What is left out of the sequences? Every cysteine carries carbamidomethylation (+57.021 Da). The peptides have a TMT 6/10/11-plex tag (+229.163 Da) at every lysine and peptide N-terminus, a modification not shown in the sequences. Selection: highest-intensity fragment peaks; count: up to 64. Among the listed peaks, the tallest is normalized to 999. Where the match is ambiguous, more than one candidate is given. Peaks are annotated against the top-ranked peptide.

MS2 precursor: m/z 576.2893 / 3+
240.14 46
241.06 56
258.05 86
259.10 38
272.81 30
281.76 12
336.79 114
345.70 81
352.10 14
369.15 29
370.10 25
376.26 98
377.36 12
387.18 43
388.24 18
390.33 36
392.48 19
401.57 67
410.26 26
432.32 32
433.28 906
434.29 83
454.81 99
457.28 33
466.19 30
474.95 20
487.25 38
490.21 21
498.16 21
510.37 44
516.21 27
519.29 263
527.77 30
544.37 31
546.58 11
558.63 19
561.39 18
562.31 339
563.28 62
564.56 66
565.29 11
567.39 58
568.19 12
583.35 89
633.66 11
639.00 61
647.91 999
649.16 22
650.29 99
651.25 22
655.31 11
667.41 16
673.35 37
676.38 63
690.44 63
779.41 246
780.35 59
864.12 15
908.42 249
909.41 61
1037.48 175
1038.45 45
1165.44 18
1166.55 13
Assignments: 345.70 [y4^2] | 376.26 [y1] | 377.36 [y1+i] | 410.26 [y5^2] | 433.28 [y2] | 434.29 [y2+i] | 454.81 [b5^2] | 474.95 [y6^2] | 487.25 [b2] | 510.37 [b6-18^2] | 519.29 [b6^2] | 544.37 [y3-18] | 562.31 [y3] | 563.28 [y3+i] | 583.35 [b7^2] | 647.91 [b8^2] | 650.29 [b3] | 651.25 [b3+i] | 673.35 [y4-17] | 690.44 [y4] | 779.41 [b4] | 780.35 [b4+i] | 908.42 [b5] | 909.41 [b5+i] | 1037.48 [b6] | 1038.45 [b6+i]
Call: EQYEEEQEGK
Confidence in the match: high
Elemental formula: C68[13C]8H117N15[15N]2O28; Measured neutral mass: 1725.846 Da; Order taken from the database: E1-Q2

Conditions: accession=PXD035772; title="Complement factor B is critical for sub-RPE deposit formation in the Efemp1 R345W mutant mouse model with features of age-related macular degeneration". The sample was prepared from Mus musculus. Digest: trypsin. Fragmentation was carried out by CID, with Orbitrap Fusion Lumos as the instrument. Fragment tolerance: 0.5 m/z.